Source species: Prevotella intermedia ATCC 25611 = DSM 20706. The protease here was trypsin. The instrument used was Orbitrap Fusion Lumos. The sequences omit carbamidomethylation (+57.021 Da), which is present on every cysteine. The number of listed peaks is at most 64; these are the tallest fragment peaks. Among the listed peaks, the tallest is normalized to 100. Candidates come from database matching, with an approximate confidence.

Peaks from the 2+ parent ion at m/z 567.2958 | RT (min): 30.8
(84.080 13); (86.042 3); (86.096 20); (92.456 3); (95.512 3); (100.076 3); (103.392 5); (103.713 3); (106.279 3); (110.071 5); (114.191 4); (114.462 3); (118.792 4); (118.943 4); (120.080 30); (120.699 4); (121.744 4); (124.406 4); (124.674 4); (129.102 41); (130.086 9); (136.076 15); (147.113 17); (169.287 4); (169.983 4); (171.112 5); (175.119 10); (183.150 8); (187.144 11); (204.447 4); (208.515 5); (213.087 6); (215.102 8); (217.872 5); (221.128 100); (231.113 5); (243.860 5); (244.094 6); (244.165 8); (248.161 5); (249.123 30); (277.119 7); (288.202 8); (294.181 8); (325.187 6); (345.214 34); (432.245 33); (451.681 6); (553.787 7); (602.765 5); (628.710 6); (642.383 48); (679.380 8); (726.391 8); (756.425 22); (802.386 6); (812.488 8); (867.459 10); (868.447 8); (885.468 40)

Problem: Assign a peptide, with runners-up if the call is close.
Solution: TFENPISPTK
Est. probability: 0.99

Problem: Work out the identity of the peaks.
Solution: K-NH3 immonium at 84.080, L/I immonium at 86.096, F immonium at 120.080, y1-H2O+ at 129.102, y1-NH3+ at 130.086, y1+ at 147.113, a2+ at 221.128, b2-H2O+ at 231.113, internal EN at 244.094, y2+ at 248.161, b2+ at 249.123, internal FE at 277.119, internal NPI at 325.187, y3+ at 345.214, y4+ at 432.245, y6+ at 642.383, y7+ at 756.425, y8-H2O+ at 867.459, y8-NH3+ at 868.447, y8+ at 885.468